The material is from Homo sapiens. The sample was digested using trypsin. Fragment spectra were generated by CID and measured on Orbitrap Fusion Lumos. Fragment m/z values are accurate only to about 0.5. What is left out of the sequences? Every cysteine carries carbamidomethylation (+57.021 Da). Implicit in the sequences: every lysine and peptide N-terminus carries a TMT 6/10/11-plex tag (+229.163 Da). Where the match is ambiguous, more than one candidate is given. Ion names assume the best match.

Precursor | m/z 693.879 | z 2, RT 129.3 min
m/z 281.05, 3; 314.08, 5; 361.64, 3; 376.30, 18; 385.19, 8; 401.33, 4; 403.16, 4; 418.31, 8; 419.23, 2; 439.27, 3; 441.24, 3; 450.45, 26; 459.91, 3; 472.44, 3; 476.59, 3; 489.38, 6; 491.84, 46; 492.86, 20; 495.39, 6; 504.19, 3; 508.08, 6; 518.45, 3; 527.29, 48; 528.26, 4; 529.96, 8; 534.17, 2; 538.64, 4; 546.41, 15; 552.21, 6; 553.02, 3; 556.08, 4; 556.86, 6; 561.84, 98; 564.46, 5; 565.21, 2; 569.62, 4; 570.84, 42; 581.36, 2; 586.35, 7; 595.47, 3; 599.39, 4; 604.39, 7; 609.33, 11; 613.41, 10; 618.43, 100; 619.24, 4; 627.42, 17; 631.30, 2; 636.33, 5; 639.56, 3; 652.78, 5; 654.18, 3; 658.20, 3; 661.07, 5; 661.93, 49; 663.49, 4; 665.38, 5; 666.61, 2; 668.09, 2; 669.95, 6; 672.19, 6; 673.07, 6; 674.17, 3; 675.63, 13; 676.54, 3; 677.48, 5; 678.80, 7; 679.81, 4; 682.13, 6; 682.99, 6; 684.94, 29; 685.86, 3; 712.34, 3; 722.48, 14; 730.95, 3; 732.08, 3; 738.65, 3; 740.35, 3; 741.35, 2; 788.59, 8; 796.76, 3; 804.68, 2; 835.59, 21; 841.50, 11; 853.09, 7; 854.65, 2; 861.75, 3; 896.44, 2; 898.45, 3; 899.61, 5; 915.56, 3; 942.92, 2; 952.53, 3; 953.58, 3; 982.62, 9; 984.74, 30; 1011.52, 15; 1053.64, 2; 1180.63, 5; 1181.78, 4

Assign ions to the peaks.
552.21 y5
665.38 y6
915.56 y8
472.44 b2
609.33 b3
722.48 b4
835.59 b5
982.62 b6
491.84 b6++
1053.64 b7
527.29 b7++
570.84 b8++
627.42 b9++
581.36 a3
684.94 p-H2O++
553.02 y5 isotope

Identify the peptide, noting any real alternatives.
ELHLLM(ox)ASLD
P(correct): 99%

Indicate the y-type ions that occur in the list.
y5, y6 and y8.

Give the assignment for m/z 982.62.
The ion b6 gives the peak at m/z 982.62; it corresponds to the first 6 residues (ELHLLM), charge 1+.

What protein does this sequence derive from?
Katanin p80 WD40 repeat-containing subunit B1 (KATNB1, Q9BVA0), residues 646 to 655.